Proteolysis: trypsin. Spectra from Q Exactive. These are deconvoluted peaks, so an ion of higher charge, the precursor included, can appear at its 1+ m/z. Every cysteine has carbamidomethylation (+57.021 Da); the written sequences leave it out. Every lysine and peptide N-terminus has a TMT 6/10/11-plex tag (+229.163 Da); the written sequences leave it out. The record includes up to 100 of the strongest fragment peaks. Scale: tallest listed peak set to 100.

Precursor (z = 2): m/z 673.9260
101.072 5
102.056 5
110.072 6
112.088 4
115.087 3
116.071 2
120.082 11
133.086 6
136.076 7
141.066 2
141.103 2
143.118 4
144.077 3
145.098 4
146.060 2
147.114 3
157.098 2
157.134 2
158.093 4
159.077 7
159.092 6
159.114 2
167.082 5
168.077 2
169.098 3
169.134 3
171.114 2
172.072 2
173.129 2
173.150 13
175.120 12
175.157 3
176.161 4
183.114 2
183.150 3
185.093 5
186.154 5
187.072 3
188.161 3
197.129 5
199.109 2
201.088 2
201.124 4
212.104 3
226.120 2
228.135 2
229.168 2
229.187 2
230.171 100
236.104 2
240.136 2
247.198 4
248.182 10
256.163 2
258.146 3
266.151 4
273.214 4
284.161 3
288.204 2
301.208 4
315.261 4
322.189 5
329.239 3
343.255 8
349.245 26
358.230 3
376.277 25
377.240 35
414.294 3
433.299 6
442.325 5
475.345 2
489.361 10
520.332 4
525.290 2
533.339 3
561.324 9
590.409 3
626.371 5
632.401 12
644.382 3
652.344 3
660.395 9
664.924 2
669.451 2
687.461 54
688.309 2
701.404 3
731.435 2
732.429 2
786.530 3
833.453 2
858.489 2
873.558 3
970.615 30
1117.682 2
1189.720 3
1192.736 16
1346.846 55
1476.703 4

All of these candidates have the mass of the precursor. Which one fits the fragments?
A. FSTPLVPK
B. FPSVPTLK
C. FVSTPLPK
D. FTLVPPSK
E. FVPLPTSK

FPSVPTLK, labeled B. Per candidate, the matched b and y ions number 3 for A, 11 for B, 3 for C, 3 for D and 3 for E.

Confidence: almost certain, 99%
Peak labels: imm. F 120.082, intact tag 230.171, internal-PSV-H2O 266.151, internal-PSV 284.161, a1 349.245, y1 376.277, b1 377.240, y2 489.361, b3 561.324, y3 590.409, a4 632.401, b4 660.395, p-H2O++ 664.924, y4-H2O 669.451, y4 687.461, y5 786.530, b6 858.489, y6 873.558, y7 970.615, p 1346.846